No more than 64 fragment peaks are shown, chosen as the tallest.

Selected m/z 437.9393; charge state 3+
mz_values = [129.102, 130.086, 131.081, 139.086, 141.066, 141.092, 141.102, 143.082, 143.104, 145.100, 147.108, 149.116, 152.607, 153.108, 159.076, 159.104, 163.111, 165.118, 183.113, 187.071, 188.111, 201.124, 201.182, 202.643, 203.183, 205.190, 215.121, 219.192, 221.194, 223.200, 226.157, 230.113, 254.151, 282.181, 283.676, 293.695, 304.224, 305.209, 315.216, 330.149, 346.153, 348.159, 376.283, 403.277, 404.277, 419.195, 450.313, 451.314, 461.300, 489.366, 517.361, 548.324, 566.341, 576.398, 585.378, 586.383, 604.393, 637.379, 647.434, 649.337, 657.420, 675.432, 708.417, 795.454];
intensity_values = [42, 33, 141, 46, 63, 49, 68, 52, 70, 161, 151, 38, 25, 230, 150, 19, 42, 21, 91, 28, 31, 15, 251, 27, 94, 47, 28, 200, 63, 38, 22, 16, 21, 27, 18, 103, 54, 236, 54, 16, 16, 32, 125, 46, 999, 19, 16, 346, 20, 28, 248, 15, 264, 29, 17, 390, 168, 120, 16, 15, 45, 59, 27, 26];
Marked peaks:
451.314: y1 +K(+304.21)
226.157: y1^2
566.341: y2 +D
283.676: y2^2
637.379: y3 +A
708.417: y4 +A
795.454: y5 +S
404.277: b1 +(+304.21)-V
517.361: b2 +L
604.393: b3 +S
675.432: b4 +A
548.324: y2-H2O
586.383: b3-H2O
657.420: b4-H2O
376.283: a1
489.366: a2
576.398: a3
647.434: a4
131.081: SA-CO internal
141.066: SA-H2O internal
143.082: AA internal
159.076: SA internal
183.113: LS-H2O internal
187.071: AD internal
201.124: LS internal
230.113: SAA internal
305.209: cleaved tag
Peptide candidates:
1. (+304.21)-VLSAADK(+304.21)	secure
Modifications: an iTRAQ 8-plex tag on the N-terminus and an iTRAQ 8-plex tag on K7
Mass error: -4.5 ppm
Cleavages seen: 6 of 6
Neutral mass: 1310.796 Da
Residues whose order the peaks leave open: none

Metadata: The sample was prepared from Capra hircus. Recorded for this sample: strain: Anhui white goat; material: ovary; itraq mix: prepubertal and pubertal ovaries. Enzymatic digestion was performed using trypsin. Analysis was carried out on Q Exactive HF.